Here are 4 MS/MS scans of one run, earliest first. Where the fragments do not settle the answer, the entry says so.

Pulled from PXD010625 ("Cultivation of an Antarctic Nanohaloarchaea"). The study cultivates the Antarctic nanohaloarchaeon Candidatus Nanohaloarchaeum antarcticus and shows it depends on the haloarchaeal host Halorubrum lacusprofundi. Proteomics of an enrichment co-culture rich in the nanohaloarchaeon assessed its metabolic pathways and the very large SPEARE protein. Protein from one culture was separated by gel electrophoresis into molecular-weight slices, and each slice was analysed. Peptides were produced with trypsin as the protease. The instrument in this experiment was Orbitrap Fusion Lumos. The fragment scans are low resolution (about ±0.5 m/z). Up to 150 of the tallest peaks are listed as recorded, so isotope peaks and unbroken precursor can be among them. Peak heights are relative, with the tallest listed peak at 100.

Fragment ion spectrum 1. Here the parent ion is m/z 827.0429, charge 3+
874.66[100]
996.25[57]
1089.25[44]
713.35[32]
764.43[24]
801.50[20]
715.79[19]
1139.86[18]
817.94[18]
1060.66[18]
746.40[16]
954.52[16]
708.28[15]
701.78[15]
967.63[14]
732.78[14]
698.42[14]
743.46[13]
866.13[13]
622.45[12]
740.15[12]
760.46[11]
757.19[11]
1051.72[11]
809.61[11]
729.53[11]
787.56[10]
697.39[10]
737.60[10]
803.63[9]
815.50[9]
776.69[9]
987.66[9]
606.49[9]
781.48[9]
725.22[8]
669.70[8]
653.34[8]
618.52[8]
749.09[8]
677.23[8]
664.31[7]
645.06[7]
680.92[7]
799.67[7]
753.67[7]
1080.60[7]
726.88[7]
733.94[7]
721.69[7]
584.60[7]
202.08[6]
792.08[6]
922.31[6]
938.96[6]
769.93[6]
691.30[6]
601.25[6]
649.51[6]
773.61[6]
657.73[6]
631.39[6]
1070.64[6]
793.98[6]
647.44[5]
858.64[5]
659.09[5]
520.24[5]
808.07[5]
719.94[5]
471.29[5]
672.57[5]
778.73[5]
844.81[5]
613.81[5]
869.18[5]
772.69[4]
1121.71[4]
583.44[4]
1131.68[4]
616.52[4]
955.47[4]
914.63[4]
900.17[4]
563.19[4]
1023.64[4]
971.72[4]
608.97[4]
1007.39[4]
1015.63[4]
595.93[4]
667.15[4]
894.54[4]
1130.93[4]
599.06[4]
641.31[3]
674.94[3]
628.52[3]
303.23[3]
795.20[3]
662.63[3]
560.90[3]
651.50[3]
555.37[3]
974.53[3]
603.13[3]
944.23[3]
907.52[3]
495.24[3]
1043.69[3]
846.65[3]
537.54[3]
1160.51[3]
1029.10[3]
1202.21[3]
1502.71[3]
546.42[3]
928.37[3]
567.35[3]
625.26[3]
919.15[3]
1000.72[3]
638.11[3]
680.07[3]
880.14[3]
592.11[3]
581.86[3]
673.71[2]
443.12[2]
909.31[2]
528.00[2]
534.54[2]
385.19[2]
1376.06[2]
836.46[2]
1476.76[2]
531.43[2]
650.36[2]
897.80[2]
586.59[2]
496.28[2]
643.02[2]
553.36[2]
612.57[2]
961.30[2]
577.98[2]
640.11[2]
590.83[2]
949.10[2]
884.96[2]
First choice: SNTGEGGEPPERFGTE(+57.02)KEC(+57.02)NVK (very low); or SNTGEGGEPPE(+57.02)RFGTEKEC(+57.02)NVK (very low); or SNTGEGGEPPERFGTEK(+57.02)EC(+57.02)NVK (very low)
Peak labels for the first candidate: 202.08 -> b(2), 303.23 -> b(3), 520.24 -> y(4), 606.49 -> b(12)^2, 708.28 -> b(14)^2, 713.35 -> y(11)^2, 760.46 -> y(6)-NH3 or y(20)^3, 874.66 -> y(14)^2, 967.63 -> y(16)^2, 996.25 -> y(17)^2, 1051.72 -> b(19)-H2O^2 or y(18)-H2O^2, 1060.66 -> y(18)^2 or b(19)^2, 1089.25 -> y(19)^2, 1139.86 -> y(20)^2

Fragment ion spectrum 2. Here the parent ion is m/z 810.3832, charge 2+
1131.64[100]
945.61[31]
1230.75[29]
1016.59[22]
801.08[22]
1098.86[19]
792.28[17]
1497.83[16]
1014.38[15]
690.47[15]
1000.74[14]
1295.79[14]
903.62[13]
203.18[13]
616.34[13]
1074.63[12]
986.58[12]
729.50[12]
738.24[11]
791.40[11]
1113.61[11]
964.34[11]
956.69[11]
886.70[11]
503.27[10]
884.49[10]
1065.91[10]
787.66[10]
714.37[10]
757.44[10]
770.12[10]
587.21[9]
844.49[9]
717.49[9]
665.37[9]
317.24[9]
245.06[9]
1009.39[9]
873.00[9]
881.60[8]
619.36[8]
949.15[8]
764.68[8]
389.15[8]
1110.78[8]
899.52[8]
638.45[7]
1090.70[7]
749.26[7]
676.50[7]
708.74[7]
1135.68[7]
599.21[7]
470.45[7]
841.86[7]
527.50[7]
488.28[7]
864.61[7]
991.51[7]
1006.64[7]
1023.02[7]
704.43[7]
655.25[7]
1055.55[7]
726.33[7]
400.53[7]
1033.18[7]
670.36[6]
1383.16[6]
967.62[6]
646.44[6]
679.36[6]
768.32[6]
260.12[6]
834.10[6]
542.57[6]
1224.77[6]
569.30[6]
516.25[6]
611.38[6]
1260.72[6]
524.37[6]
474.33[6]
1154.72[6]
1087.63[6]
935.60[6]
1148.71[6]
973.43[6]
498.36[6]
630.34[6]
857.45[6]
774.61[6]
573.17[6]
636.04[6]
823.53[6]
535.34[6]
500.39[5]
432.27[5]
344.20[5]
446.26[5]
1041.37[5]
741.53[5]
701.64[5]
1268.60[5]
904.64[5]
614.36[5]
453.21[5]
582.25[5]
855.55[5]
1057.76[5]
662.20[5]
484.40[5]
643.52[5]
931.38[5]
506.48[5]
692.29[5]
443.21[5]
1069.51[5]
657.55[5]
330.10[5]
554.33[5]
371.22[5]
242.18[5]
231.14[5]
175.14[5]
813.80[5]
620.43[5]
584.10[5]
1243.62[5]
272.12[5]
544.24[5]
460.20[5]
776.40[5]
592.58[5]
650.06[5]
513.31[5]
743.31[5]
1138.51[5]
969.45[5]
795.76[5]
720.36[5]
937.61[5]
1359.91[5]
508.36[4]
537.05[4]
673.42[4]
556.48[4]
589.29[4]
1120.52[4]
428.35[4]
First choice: GSDEVGETDLLADAAR picked at isotope +1 (high)
Modifications: none | Matched intensity: 26%
Peak labels: 175.14 -> y(1), 242.18 -> b(3)-H2O, 260.12 -> b(3), 317.24 -> y(3), 371.22 -> b(4)-H2O, 389.15 -> b(4), 432.27 -> y(4), 488.28 -> b(5), 503.27 -> y(5), 616.34 -> y(6), 729.50 -> y(7), 738.24 -> y(14)^2, 757.44 -> b(8)-H2O, 801.08 -> precursor-H2O^2, 844.49 -> y(8), 945.61 -> y(9), 1074.63 -> y(10), 1113.61 -> y(11)-H2O, 1131.64 -> y(11), 1230.75 -> y(12)

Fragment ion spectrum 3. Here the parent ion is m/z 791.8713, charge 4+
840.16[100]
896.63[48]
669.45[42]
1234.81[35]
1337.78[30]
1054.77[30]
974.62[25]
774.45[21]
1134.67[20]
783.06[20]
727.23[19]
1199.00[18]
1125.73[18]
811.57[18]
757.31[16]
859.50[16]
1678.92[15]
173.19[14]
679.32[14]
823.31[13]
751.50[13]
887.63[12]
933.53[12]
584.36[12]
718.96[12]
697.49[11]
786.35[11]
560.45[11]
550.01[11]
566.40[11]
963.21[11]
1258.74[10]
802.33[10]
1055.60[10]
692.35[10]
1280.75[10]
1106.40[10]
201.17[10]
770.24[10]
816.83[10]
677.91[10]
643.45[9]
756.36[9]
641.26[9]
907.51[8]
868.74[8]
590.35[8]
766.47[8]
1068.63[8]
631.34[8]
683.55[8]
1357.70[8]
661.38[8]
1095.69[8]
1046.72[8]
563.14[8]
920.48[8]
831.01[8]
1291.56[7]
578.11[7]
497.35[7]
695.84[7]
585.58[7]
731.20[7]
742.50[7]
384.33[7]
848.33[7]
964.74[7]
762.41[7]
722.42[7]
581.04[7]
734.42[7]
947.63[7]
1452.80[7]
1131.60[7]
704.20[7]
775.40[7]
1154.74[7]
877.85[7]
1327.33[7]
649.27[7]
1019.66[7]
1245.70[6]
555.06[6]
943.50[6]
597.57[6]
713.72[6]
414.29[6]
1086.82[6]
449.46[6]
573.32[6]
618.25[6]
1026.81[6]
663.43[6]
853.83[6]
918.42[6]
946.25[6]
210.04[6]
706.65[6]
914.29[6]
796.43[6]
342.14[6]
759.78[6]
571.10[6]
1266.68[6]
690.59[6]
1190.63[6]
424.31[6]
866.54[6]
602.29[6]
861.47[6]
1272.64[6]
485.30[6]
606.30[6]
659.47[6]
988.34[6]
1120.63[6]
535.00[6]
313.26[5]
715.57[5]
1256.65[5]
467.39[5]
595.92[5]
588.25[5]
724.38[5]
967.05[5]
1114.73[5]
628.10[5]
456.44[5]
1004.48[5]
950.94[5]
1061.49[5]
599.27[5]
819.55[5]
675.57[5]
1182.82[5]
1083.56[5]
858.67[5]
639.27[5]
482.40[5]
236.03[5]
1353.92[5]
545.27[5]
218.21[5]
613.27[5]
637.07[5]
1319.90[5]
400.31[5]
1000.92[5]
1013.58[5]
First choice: unknown

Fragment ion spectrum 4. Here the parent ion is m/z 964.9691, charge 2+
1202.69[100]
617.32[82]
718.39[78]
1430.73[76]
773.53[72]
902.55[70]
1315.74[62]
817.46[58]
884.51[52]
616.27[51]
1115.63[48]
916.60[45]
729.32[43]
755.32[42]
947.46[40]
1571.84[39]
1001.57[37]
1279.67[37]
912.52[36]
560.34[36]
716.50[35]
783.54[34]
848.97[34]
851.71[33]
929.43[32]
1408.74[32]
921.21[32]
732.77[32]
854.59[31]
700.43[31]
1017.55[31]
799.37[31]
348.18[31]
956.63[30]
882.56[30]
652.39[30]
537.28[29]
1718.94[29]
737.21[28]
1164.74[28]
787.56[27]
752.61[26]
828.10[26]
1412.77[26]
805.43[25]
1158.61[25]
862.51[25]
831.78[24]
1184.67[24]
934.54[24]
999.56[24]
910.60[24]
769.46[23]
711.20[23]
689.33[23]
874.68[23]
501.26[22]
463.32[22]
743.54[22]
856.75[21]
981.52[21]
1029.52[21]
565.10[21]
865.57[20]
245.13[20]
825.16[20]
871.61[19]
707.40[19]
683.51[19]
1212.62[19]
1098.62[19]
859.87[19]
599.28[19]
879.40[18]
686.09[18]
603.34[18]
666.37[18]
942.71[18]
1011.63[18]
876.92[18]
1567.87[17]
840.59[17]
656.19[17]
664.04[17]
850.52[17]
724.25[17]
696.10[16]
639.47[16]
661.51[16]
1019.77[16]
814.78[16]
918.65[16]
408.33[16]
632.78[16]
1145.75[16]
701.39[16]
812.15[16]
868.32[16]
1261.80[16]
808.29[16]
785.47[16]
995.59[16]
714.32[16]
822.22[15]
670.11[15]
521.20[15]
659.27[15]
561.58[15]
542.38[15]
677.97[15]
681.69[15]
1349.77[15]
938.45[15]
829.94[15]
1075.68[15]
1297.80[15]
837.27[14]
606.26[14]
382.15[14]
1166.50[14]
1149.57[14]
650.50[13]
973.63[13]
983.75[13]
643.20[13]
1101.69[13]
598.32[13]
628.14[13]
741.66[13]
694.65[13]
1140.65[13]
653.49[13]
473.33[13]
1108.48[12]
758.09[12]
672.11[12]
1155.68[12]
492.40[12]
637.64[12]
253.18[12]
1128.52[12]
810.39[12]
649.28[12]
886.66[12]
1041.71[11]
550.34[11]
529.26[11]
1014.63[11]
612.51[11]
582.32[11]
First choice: IPFYEDFTVVTGPN(+0.98)GSGK (high)
Modifications: deamidation on N14 | Matched intensity: 20%
Peak labels: 348.18 -> y(4), 463.32 -> y(5), 521.20 -> b(4), 560.34 -> y(6), 617.32 -> y(7), 650.50 -> b(5), 718.39 -> y(8), 817.46 -> y(9), 884.51 -> a(7), 912.52 -> b(7), 916.60 -> y(10), 995.59 -> b(8)-H2O, 999.56 -> y(11)-H2O, 1017.55 -> y(11), 1164.74 -> y(12), 1279.67 -> y(13), 1408.74 -> y(14), 1571.84 -> y(15), 1718.94 -> y(16)